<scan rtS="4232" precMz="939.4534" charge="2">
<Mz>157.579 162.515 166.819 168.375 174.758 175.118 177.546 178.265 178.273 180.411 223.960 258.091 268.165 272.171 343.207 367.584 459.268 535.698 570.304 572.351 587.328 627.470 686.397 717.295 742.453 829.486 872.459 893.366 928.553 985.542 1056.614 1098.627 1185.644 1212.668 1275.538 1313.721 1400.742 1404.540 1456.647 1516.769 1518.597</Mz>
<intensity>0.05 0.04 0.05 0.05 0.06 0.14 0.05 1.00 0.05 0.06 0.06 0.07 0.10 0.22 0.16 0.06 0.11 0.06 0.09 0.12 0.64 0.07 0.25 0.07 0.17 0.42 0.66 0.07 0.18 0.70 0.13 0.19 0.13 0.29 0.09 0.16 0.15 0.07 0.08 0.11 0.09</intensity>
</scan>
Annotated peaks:
- 175.118: y1
- 343.207: y3
- 587.328: y5
- 686.397: y6
- 872.459: y8
- 985.542: y9
- 1098.627: y10
- 1212.668: y11
- 1313.721: y12
- 1400.742: y13
- 893.366: b9
- 570.304: y5-NH3
- 258.091: b3-H2O
Potential peptides:
* GSMSDSTNILGEVPFPAR (confidence 0.99)
PTMs: none; Chemical formula: C80H128N22O28S; Precursor mass error: -3.5 ppm; Bond coverage: 10 of 17; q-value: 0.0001; From protein: Modulator of VRAC current 1 (MLC1, A0A2I3LZ86); Position in protein: 176-193; Observed mass: 1876.892 Da; Order taken from the database: G1-D5, G11-E12, P14-F15, P16-A17

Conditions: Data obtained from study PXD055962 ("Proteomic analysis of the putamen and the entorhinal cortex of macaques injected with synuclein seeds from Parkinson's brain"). Cleavage enzyme: trypsin. The spectra come from Orbitrap Fusion Lumos, and fragmentation was by HCD.